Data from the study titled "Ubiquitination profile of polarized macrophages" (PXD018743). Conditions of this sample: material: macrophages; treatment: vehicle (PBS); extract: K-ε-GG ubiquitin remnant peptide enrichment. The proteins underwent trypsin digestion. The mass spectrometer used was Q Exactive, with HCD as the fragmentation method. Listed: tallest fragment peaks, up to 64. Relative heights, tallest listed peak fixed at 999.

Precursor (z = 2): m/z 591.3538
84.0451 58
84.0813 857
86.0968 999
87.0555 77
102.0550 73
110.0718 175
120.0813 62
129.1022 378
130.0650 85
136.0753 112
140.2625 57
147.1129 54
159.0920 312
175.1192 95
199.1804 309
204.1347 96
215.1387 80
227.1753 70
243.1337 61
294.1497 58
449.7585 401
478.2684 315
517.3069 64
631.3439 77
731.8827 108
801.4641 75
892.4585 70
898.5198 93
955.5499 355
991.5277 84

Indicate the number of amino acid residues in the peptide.
Its length is 11 residues.

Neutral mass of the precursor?
Mass (neutral) 1180.693 Da, computed as (m/z − 1.00728) × 2.

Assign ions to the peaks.
84.0813	Imm-K-NH3
86.0968	Imm-L/I
87.0555	Imm-N
129.1022	y1-H2O
147.1129	y1
199.1804	a2
204.1347	y2
227.1753	b2
449.7585	y8++
478.2684	y9++
517.3069	y4
631.3439	y5
801.4641	y7
898.5198	y8
955.5499	y9

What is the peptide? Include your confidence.
ILGPGLNK(+114.04)AGK, 0.99

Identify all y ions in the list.
y1, y2, y4, y5, y7, y8 and y9.

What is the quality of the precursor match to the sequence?
Since the calculated m/z is 591.3537, the error works out to +0.2 ppm.